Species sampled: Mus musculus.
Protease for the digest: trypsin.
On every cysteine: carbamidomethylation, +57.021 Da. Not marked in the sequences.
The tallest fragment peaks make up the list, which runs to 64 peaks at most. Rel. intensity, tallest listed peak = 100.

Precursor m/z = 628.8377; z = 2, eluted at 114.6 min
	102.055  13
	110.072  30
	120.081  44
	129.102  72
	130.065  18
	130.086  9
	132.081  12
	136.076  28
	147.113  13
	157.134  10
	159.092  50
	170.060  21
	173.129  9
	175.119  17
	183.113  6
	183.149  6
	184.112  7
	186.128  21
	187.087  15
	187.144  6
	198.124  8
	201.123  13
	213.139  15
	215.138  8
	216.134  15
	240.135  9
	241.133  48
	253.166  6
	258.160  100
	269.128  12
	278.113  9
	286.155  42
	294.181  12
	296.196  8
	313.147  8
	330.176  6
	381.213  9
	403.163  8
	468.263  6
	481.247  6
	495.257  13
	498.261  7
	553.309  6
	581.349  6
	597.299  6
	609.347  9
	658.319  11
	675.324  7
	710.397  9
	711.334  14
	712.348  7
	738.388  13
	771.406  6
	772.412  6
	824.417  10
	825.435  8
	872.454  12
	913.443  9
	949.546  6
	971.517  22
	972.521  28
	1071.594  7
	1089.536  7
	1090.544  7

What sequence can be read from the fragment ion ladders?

The precursor has m/z 628.8377 and charge 2+, which gives a neutral mass of 1255.661 Da.

y series, C-terminal residue first, counted from water plus a proton (19.018):
y2 294.181: +275.163 = perhaps F + K (order unknown)
y3 381.213: +87.032 = S
y4 495.257: +114.044 = N
y5 658.319: +163.062 = Y
y6 771.406: +113.087 = L/I
y7 872.454: +101.048 = T
y8 971.517: +99.063 = V
Step from the last y ion to MH+: 285.15 = perhaps E + R, or V + W (order unknown)

Combined: [285.15]VTLYNS[275.163]. These steps give only the mass of each gap. Read L as L or I.

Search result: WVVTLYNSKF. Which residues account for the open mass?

The gap of 285.15 is WV, calculated 285.148.
The gap of 275.163 is KF, calculated 275.163.
The peptide's calculated mass is 1255.660 Da.

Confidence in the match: 0.99
Assignments: 294.181 y2; 381.213 y3; 495.257 y4; 658.319 y5; 771.406 y6; 872.454 y7; 971.517 y8; 286.155 b2; 468.263 b4-H2O; 581.349 b5-H2O; 258.160 a2; 330.176 internal-NSK; 120.081 immonium F; 136.076 immonium Y; 159.092 immonium W